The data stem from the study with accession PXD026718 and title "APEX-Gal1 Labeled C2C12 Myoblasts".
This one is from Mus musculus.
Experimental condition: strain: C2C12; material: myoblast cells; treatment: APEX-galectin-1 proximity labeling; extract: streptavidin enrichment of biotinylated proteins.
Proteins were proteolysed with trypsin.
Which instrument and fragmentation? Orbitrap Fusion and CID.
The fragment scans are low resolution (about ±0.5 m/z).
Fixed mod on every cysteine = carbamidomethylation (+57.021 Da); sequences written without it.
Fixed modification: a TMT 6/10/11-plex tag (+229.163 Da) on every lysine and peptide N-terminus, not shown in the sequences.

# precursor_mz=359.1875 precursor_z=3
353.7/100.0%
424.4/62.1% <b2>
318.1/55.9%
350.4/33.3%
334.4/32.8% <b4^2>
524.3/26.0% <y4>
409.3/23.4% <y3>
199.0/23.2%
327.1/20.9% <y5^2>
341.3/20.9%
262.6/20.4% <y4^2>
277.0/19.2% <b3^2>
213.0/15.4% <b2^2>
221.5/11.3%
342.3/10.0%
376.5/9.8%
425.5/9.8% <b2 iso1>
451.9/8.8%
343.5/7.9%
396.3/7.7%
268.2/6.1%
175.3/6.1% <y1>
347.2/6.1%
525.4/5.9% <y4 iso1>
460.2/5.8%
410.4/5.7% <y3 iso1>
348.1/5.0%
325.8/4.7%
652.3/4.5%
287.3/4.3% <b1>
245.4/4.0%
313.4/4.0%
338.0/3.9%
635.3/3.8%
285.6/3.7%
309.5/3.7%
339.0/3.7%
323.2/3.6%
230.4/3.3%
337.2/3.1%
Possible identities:
  GHQDFSR (98%)
Mods: only the fixed ones
Chemical formula: C43[13C]4H71N14[15N]O14
Calculated monoisotopic mass: 1074.5409 Da
Matched intensity: 41%
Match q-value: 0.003
Taxon: Mus musculus
Measured neutral mass: 1074.541 Da
Order not fixed by the main ion series: F5-S6